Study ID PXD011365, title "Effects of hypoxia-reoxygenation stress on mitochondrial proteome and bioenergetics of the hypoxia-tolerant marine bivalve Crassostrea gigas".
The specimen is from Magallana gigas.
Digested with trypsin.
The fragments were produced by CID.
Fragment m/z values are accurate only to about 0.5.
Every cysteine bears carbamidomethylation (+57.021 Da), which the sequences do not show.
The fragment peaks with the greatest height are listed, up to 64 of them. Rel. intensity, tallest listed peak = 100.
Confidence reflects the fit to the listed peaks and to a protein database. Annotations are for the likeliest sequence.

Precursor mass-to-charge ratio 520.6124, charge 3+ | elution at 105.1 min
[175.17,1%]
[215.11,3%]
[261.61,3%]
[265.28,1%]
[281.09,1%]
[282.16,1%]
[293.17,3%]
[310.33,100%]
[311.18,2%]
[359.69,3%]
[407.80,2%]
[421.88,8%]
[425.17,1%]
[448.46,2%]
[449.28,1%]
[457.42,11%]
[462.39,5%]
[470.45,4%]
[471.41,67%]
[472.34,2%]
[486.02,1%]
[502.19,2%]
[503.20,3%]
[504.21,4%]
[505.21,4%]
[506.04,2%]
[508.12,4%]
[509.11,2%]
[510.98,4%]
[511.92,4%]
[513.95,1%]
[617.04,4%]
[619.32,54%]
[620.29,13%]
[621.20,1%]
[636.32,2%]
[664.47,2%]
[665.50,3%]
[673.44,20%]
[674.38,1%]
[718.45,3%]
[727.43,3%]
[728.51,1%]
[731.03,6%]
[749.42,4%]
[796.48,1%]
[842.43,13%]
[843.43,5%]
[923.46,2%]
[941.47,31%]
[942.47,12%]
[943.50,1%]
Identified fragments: {"261.61": "y4^2", "619.32": "y5", "310.33": "y5^2", "718.45": "y6", "359.69": "y6^2", "617.04": "y10^2", "673.44": "y11^2", "731.03": "y12^2", "215.11": "b2", "842.43": "b7", "421.88": "b7^2", "941.47": "b8", "471.41": "b8^2", "504.21": "y4-18", "923.46": "b8-18", "462.39": "b8-18^2", "620.29": "y5 isotope", "843.43": "b7 isotope", "942.47": "b8 isotope"}
Top hit: VDLYHTLVPPSYR
Estimated confidence: 99%
Mass error: +0.6 ppm
Share of listed intensity explained: 82%
Bond coverage: 6 of 12
Precursor neutral mass: 1558.815 Da
Residues the ladder does not order: Y4-L7, P10-R13